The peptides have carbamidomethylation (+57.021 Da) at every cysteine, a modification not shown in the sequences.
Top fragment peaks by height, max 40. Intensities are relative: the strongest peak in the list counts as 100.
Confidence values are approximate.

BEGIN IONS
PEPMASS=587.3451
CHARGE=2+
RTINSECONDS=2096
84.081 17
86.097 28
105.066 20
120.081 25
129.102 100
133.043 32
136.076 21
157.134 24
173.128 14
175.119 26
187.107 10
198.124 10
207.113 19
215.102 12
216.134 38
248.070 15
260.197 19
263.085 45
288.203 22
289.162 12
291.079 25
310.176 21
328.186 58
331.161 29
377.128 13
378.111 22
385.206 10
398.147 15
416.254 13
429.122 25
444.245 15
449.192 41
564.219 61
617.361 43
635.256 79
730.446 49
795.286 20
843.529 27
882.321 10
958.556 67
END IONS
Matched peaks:
* 175.12 = y1
* 288.20 = y2
* 617.36 = y5
* 730.45 = y6
* 843.53 = y7
* 958.56 = y8
* 216.13 = b2
* 331.16 = b3
* 444.25 = b4
* 198.12 = b2-H2O
* 84.08 = K-NH3 immonium
* 86.10 = L/I immonium
Putative IDs:
1. SKDILSIEIR [very high, 99%]
Molecular formula: C51H92N14O17 | Monoisotopic mass: 1172.6765 Da | Error: -0.7 ppm | Share of listed intensity explained: 32% | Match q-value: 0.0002 | Source protein: Calcyclin-binding protein (PSYICH_LOCUS6473, A0A9P0CZI3) | Stretches of unproven order: S1-K2, S6-E8

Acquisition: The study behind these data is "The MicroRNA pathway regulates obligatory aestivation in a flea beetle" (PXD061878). The biological source of the sample is Psylliodes chrysocephalus. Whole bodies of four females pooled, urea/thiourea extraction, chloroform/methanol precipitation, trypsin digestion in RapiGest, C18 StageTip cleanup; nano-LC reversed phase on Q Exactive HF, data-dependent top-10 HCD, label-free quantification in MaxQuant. Recorded for this sample: material: whole body, adult females (pool of 4). The protease used was trypsin. Method used for fragmentation: HCD.